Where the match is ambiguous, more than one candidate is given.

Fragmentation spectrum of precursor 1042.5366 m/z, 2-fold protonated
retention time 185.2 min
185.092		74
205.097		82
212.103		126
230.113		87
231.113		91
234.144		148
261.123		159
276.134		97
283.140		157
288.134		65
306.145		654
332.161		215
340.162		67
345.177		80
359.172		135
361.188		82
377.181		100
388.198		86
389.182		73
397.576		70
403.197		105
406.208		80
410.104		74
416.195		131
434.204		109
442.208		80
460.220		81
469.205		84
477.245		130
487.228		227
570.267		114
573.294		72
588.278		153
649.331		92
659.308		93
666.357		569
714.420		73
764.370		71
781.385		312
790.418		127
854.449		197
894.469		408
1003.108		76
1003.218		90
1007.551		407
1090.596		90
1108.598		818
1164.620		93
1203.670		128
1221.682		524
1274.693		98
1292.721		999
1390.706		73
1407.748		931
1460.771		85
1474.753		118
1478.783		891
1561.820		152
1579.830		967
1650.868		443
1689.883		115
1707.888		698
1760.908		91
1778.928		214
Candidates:
1) TGFAGATADALTLLDRFESK (99%)
Error: +0.0 ppm
Share of listed intensity explained: 82%
Cleavages seen: 14 of 19
Organism: Chlorobaculum tepidum
Cleavage: one end was not made by the enzyme
Ion assignments: 205.097 internal GF, 212.103 internal GAT-H2O, 230.113 internal GAT, 234.144 y2, 276.134 internal GFA, 288.134 b3-H2O, 306.145 b3, 345.177 y3-H2O, 359.172 b4-H2O, 377.181 b4, 406.208 a5, 416.195 b5-H2O, 434.204 b5, 487.228 b6-H2O, 588.278 b7-H2O, 649.331 y5-NH3, 659.308 b8-H2O, 666.357 y5, 781.385 y6, 790.418 y14^2, 854.449 y16^2, 894.469 y7, 1007.551 y8, 1090.596 y9-H2O, 1108.598 y9, 1203.670 y10-H2O, 1221.682 y10, 1292.721 y11, 1407.748 y12, 1460.771 y13-H2O, 1478.783 y13, 1561.820 y14-H2O, 1579.830 y14, 1650.868 y15, 1689.883 y16-H2O, 1707.888 y16, 1760.908 y17-H2O, 1778.928 y17

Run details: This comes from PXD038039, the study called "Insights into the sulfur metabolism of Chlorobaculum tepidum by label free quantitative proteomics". Derived from Chlorobaculum tepidum TLS. The sample: material: whole cell lysate; time: 40 hours post incubation. Cleavage enzyme: trypsin. Note that fragmentation was by HCD.